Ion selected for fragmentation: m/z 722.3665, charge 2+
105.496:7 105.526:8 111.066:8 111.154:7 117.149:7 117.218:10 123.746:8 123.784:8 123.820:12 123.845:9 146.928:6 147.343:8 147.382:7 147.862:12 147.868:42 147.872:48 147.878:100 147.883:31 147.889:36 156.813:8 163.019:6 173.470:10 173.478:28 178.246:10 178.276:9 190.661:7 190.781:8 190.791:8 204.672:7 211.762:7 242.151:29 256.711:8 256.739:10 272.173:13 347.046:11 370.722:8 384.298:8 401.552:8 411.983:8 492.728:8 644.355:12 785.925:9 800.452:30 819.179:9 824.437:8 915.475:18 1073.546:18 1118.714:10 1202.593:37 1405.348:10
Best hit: IQEGTN[Deamidated]GVIQMPR
Probability: 0.99
Calculated monoisotopic mass: 1442.7188 Da | Matched intensity: 21% | Backbone bonds with an ion: 6 of 12 | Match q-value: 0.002 | Protein: Acetyl-coenzyme A carboxylase carboxyl transferase subunits beta/alpha (DVU_2225, Q729X2) | Location: 633-645
Peaks accounted for: 242.151 is b2, 272.173 is y2, 644.355 is y5, 800.452 is y7, 915.475 is y8, 1073.546 is y10, 1202.593 is y11

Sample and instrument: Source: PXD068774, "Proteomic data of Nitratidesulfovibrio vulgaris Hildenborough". The material is from Nitratidesulfovibrio vulgaris str. Hildenborough. Sample conditions: strain: Hildenborough DSM 644; material: whole cell pellet; treatment: no sulfamethoxazole; dose: 0 µM; medium: hydrogen, acetate, sulfate; time: day 31, late stationary phase; extract: tryptic digest of crude extract. The protein sample was treated with trypsin for digestion. The mass spectrometer used was Orbitrap Fusion, with HCD as the fragmentation method.